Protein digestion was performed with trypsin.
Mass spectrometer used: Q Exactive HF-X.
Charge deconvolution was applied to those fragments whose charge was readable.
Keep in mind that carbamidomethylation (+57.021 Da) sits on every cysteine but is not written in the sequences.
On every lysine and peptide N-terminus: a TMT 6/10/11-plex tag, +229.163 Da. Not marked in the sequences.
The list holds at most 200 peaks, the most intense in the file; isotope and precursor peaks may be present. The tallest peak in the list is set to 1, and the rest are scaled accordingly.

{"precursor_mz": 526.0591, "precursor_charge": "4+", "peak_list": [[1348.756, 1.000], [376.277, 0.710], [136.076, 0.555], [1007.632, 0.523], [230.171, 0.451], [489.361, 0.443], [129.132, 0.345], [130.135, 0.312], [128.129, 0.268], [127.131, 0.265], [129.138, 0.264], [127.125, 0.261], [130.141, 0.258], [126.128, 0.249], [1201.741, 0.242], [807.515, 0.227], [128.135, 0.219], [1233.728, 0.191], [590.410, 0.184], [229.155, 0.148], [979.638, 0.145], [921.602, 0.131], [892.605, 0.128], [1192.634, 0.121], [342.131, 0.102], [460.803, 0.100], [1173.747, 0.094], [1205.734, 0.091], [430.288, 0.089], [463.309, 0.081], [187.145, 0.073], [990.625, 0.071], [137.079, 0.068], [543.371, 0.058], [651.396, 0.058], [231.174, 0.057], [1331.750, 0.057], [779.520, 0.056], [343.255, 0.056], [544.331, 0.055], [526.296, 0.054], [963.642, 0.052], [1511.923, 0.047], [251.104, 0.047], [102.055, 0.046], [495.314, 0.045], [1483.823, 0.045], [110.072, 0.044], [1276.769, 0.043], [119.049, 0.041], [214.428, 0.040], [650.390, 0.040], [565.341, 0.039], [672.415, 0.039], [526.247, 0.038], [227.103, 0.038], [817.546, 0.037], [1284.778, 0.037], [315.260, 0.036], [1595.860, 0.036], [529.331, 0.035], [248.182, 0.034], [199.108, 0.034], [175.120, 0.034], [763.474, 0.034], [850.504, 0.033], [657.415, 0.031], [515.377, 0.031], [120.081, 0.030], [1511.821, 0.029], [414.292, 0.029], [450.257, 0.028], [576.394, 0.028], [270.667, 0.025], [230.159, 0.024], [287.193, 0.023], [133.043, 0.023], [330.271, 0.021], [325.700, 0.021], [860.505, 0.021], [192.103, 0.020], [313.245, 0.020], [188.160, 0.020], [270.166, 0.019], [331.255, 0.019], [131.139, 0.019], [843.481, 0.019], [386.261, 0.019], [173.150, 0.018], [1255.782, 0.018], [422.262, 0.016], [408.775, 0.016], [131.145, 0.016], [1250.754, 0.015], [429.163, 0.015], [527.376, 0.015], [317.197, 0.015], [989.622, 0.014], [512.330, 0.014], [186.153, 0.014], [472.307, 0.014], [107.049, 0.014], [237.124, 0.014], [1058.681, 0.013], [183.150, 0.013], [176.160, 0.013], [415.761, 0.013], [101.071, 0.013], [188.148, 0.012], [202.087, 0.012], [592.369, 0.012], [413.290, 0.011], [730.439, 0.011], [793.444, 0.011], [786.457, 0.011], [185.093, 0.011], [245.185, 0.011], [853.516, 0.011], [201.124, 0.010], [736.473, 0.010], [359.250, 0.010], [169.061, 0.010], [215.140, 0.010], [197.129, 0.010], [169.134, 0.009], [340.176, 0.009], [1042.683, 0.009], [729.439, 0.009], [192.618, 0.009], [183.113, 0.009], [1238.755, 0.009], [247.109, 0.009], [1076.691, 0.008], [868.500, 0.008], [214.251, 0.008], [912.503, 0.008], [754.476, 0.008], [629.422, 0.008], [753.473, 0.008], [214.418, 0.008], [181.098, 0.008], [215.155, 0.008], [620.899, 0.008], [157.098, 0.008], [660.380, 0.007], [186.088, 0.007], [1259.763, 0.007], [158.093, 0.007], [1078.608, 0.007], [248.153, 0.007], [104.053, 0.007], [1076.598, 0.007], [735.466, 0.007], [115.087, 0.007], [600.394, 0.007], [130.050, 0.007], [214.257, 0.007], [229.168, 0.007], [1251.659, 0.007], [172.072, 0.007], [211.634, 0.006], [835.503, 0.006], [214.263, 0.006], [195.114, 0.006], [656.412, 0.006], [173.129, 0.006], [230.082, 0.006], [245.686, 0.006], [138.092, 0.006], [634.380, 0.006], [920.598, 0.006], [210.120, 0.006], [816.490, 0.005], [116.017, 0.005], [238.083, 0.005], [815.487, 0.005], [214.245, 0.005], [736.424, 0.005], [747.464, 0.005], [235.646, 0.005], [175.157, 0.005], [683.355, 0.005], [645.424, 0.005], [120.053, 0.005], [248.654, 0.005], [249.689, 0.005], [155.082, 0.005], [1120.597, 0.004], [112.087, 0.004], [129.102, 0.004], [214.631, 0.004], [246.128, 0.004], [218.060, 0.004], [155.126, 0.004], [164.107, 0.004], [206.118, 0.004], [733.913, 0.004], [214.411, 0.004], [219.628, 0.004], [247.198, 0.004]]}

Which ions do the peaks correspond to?
E immonium 102.055 | reporter ion 126.128 | reporter ion 127.125 | reporter ion 127.131 | reporter ion 128.129 | reporter ion 128.135 | reporter ion 129.132 | reporter ion 129.138 | reporter ion 130.135 | reporter ion 130.141 | reporter ion 131.139 | reporter ion 131.145 | Y immonium 136.076 | Y immonium isotope 137.079 | internal SP-CO 157.098 | internal LS-CO 173.129 | internal LS-H2O 183.113 | internal SP 185.093 | internal TL-CO 187.145 | internal TL-CO isotope 188.148 | internal TL-H2O 197.129 | internal PE-CO 199.108 | internal LS 201.124 | internal TL 215.140 | internal PE 227.103 | tag ion 230.171 | tag ion isotope 231.174 | y2++ 245.185 | y2++ isotope 245.686 | b1 287.193 | internal PED 342.131 | y1-NH3 359.250 | y1 376.277 | a2 422.262 | internal SPED 429.163 | b2 450.257 | b4++ 460.803 | y2 489.361 | b5-H2O++ 495.314 | b6-NH3++ 544.331 | y3 590.410 | y4-H2O 735.466 | y4 753.473 | a3 779.520 | b3 807.515 | y5 868.500 | a4 892.605 | b4 920.598 | a5 979.638 | b5-H2O 989.622 | b5 1007.632 | a7 1205.734 | b7 1233.728 | b8 1348.756 | a9 1483.823 | b9 1511.821

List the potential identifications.
GYKLSPEDYTLK (99%)

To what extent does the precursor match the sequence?
Calc. m/z 526.0592, error -0.1 ppm.

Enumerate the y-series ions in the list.
y1, y2, y3, y4 and y5.